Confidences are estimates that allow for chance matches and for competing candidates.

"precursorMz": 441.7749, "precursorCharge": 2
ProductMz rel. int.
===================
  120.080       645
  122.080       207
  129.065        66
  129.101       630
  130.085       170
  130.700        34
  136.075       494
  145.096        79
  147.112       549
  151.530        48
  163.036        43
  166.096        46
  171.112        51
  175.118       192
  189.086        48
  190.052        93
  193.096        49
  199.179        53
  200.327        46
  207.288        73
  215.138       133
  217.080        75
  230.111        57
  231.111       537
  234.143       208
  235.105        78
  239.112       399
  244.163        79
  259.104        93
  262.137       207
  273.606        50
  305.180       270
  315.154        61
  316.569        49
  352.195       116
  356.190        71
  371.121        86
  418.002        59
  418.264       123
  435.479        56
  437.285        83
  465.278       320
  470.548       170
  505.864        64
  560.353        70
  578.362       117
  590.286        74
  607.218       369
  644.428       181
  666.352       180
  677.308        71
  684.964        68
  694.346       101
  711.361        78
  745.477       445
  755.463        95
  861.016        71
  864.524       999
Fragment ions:
- y1 +K, 147.11
- y2 +S, 234.14
- y3 +A, 305.18
- y4 +I, 418.26
- y6 +II, 644.43
- y7 +T, 745.48
- b2 +HT, 239.11
- b3 +I, 352.20
- b4 +I, 465.28
- b5 +I, 578.36
- y1-H2O, 129.10
- y1-NH3, 130.09
- b5-H2O, 560.35
- a4, 437.29
Rank 1: HTIIIASK, 99%
Chemical formula: C40H71N11O11; Precursor mass error: +2.0 ppm; Bonds covered: 7 of 7; Order not fixed by the main ion series: none

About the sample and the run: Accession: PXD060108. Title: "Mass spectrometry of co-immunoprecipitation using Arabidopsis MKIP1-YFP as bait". The sample was obtained from Arabidopsis thaliana. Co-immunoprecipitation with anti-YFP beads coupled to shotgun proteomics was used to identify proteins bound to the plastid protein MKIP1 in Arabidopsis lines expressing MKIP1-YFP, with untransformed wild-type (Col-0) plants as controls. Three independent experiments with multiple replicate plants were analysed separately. The sample: strain: Col-0; extract: anti-YFP co-immunoprecipitate. Digested with trypsin. Note that the instrument was Q Exactive. Where isotope peaks gave a fragment's charge, it was converted to its singly charged m/z.